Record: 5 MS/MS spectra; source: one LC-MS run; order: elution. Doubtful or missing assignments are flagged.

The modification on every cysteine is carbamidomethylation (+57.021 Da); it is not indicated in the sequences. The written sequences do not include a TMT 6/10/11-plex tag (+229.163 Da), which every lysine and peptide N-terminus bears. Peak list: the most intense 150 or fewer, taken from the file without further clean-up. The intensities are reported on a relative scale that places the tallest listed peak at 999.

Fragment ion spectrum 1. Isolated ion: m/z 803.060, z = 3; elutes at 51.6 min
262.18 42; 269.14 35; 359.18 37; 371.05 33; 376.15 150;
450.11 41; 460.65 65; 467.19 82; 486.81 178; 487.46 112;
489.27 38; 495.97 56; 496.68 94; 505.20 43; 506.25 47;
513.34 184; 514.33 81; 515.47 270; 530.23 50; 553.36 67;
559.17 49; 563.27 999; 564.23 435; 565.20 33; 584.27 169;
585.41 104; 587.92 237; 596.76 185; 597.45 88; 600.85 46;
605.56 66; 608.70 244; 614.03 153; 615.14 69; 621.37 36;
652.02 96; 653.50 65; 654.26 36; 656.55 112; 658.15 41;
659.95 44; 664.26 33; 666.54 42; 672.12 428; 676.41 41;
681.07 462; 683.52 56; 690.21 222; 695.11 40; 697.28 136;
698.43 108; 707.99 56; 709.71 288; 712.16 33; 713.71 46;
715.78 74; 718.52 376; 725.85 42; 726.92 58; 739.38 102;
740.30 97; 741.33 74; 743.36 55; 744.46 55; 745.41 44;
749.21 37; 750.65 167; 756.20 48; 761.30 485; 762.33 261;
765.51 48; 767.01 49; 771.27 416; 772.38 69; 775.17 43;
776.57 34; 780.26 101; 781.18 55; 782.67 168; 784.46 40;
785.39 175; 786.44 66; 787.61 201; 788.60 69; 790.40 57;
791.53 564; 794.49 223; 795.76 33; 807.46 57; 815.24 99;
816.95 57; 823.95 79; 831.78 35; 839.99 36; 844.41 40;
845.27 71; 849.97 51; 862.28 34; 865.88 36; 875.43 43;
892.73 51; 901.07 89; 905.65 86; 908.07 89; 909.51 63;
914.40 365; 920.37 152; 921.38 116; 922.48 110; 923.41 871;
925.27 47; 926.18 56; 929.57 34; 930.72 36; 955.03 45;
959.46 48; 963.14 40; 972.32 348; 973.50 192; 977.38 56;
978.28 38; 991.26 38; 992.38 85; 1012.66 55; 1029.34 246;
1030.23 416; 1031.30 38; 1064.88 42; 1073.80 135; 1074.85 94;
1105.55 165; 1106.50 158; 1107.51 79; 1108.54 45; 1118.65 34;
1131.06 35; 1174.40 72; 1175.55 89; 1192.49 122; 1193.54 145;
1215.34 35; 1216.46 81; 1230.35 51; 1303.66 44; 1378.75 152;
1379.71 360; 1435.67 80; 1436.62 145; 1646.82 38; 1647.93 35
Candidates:
#1 NNFSDLGQSWGPNPTPGFSR (firm, 99%)
Intensity explained: 38% | Backbone bonds with an ion: 11 of 19 | Source protein: Uncharacterized protein C6orf132 homolog (Q91Z58)
Peak identities:
mz,ion
563.27,y5
923.41,b15^2
761.30,y7
681.07,b10-H2O^2
564.23,y5 13C
718.52,b11^2
972.32,y9
515.47,y10^2
762.33,y7 13C
1029.34,y10
608.70,y11^2
690.21,b10^2
973.50,y9 13C
486.81,y9^2
1105.55,b8
920.37,b6
1378.75,b10
1073.80,b18^2
1192.49,b9
652.02,y12^2
1175.55,b9-NH3
1435.67,b11
715.78,y13^2
977.38,b7
875.43,y8
262.18,y2
978.28,b7 13C
1646.82,b13
1647.93,b13 13C
664.26,y6

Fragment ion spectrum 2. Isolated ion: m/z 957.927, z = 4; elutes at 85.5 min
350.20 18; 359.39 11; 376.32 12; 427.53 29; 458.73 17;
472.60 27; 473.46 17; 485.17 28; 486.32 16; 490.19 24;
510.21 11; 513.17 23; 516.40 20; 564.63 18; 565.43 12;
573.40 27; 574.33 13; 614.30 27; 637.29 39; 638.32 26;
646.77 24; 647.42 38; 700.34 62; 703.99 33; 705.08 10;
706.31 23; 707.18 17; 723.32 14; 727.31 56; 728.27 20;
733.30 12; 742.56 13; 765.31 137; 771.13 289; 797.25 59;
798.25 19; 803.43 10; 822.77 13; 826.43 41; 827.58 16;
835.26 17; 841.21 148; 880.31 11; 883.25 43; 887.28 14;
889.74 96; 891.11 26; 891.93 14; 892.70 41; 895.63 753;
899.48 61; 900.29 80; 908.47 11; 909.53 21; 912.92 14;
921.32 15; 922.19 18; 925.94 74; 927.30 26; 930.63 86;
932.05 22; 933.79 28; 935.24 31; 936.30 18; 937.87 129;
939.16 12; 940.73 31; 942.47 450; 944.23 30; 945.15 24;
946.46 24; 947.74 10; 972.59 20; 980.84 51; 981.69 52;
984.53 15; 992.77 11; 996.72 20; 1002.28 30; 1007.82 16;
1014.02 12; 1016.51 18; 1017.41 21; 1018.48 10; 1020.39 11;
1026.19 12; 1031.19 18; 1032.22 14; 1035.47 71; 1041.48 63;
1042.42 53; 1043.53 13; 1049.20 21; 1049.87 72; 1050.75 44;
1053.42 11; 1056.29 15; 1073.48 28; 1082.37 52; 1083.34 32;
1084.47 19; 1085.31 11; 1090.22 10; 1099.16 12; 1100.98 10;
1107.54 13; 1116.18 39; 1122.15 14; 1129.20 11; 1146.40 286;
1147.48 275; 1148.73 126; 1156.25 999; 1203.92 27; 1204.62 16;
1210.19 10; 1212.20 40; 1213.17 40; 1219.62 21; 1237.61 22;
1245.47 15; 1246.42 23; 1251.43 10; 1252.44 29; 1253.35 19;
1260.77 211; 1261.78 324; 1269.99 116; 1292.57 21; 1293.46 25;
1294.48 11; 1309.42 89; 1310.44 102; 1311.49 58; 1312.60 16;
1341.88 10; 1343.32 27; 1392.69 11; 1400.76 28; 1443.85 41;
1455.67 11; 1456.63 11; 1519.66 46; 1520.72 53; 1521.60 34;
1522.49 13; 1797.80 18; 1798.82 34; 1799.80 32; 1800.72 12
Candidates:
#1 EMM(ox)CFSDYPIPDHYPNYMHNSQVLEYFR (fair, 75%)
#2 EM(ox)MCFSDYPIPDHYPNYMHNSQVLEYFR (speculative, 20%)
Positional isomers that this scan does not fully resolve.
Source protein: Flavin-containing monooxygenase 5 (Fmo5, P97872)
Peak identities under the best match:
mz,ion
771.13,y18^3
1146.40,b7
1260.77,y20^2
1309.42,b8
1041.48,y8
899.48,y14^2
797.25,b4
727.31,y5
1042.42,y8 13C
1520.72,b10 13C
980.84,y15^2
1519.66,b10
826.43,y6
1212.20,y19^2
637.29,b3
944.23,b5
485.17,y3
614.30,y4
490.19,b2
1292.57,y10
728.27,y5 13C
798.25,b4 13C
827.58,y6 13C

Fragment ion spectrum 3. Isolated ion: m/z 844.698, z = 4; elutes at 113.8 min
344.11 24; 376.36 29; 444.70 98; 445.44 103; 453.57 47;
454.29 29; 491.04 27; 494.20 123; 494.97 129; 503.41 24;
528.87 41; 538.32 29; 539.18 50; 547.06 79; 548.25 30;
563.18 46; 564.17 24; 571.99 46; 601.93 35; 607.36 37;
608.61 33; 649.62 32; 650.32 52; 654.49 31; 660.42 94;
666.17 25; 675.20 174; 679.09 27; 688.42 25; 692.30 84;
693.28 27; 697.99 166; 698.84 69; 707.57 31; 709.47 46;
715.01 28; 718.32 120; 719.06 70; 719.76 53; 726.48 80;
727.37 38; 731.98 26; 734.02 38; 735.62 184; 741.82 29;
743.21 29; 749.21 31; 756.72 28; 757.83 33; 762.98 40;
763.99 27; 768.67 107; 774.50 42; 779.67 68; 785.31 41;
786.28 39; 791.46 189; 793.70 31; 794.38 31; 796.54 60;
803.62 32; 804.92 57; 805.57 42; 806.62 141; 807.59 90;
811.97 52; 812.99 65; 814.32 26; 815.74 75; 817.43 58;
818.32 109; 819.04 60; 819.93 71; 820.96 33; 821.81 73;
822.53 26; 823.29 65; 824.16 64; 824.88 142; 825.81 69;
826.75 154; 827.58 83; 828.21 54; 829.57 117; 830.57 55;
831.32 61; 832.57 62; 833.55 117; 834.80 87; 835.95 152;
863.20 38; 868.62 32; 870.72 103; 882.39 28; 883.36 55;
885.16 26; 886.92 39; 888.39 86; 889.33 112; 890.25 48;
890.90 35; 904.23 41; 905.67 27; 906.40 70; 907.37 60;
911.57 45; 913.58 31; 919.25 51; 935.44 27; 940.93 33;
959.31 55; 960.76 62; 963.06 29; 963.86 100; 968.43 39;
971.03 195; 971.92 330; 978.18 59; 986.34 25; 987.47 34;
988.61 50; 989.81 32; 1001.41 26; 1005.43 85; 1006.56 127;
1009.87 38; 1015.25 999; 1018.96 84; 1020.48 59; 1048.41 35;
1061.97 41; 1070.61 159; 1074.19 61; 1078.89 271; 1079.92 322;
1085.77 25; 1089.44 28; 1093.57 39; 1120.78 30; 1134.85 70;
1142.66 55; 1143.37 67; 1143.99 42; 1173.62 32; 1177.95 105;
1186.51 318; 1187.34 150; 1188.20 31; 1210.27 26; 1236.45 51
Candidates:
#1 VYAELTVSQQSPGEFLLITGSGSELHDLR (good, 90%)
Intensity explained: 13% | Backbone bonds with an ion: 6 of 28 | Source protein: Dimethylglycine dehydrogenase, mitochondrial (Dmgdh, Q9DBT9)
Peak identities:
mz,ion
1186.51,y22^2
1078.89,y20^2
971.03,y18^2
791.46,y22^3
1070.61,y10
829.57,y15^2
1005.43,b7
692.30,b4
693.28,b4 13C

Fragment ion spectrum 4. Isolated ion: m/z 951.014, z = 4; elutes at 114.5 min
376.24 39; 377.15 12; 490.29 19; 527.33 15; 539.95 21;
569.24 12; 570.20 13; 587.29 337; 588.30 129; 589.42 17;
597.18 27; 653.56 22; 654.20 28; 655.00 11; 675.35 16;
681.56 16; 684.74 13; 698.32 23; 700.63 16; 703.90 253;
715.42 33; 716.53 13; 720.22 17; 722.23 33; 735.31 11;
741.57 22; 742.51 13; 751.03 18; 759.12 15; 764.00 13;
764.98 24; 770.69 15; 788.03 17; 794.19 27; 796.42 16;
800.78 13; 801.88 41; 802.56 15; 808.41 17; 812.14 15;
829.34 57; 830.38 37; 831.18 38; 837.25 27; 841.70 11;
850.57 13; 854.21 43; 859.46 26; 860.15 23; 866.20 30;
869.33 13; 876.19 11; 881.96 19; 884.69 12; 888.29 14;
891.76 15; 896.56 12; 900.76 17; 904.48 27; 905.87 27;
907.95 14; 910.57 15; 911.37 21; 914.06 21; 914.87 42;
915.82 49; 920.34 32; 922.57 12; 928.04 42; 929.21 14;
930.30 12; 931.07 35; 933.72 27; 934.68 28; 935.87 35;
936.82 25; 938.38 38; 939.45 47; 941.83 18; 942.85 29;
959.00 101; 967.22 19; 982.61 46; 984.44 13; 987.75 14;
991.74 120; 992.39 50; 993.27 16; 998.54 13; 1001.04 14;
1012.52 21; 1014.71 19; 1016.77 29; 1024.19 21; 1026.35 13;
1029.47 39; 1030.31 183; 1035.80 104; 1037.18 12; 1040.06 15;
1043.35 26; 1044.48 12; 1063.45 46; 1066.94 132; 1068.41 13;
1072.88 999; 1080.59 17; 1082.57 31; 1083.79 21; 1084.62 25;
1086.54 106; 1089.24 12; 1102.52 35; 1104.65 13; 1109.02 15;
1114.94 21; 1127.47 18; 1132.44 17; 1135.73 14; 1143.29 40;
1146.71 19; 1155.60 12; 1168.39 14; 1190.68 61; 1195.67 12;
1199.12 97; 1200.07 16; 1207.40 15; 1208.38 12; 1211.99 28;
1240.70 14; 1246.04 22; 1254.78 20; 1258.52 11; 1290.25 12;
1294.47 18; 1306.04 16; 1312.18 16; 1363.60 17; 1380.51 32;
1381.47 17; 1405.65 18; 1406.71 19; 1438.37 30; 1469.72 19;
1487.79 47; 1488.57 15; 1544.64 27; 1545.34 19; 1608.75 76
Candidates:
#1 AIIHAINDDNVPGLQHLLGSLSSYDVNQPNK (firm, 99%)
Intensity explained: 19% | Backbone bonds with an ion: 8 of 30 | Source protein: Death-associated protein kinase 1 (Dapk1, Q80YE7)
Peak identities:
mz,ion
587.29,y3
588.30,y3 13C
991.74,b26^3 or y16-H2O^2
1086.54,y28-H2O^3 or y28-NH3^3
1199.12,y20^2
829.34,y5
376.24,y1
715.42,y4
1380.51,y10
1082.57,b18^2
1043.35,y7
698.32,y4-NH3
911.37,y6-NH3
1381.47,y10 13C
716.53,y4 13C
1044.48,y7 13C
377.15,y1 13C

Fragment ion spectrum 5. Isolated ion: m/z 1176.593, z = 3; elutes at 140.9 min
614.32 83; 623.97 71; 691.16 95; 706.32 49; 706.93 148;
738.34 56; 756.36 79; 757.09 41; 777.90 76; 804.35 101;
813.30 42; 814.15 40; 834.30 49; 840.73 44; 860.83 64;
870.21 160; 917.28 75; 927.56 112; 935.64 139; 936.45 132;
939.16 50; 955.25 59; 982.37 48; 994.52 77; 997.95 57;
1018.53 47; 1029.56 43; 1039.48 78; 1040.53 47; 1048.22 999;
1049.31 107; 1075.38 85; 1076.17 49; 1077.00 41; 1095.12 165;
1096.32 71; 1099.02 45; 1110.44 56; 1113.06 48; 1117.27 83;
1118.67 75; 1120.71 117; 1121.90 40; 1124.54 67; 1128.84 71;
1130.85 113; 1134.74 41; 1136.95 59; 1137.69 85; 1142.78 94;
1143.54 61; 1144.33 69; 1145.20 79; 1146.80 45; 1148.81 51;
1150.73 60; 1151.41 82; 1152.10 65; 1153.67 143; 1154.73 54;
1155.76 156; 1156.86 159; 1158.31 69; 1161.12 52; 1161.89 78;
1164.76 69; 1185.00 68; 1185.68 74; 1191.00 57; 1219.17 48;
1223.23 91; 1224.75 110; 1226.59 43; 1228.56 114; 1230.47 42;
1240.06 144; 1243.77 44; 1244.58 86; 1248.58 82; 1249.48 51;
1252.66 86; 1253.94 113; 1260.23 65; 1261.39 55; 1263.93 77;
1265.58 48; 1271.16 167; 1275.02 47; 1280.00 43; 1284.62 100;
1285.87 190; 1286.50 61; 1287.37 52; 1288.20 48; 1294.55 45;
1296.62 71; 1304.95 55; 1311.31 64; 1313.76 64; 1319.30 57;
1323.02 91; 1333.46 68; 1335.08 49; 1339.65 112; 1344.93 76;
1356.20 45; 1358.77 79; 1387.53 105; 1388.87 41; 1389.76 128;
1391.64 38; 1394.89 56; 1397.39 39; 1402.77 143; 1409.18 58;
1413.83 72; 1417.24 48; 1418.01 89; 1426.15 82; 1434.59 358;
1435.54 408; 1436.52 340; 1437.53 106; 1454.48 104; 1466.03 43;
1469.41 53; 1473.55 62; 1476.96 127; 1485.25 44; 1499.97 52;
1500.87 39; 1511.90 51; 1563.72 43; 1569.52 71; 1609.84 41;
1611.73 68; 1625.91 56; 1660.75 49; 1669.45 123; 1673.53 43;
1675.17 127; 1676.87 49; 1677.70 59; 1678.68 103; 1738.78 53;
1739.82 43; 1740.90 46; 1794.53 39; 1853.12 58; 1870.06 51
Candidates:
#1 GTLLYGTPTMFVDILNQPDFSSYDFTSIR (good, 90%)
Intensity explained: 9% | Backbone bonds with an ion: 10 of 28 | Source protein: Medium-chain acyl-CoA ligase ACSF2, mitochondrial (Acsf2, Q8VCW8)
Peak identities:
mz,ion
1434.59,y12
870.21,b14^2
1153.67,b19^2
935.64,b7
1075.38,y9
614.32,b4
1248.58,y21^2
1625.91,b13
738.34,y6
1676.87,y14

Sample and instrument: Derived from Mus musculus. The sample: material: liver; strain: Collaborative Cross inbred strains (mixed); mixed: 10 Collaborative Cross mice of both sexes plus pooled reference channel. The peptides result from digestion with trypsin. Peptides were fragmented with CID and the spectra were recorded on Orbitrap Fusion Lumos. The fragment scans are low resolution (about ±0.5 m/z).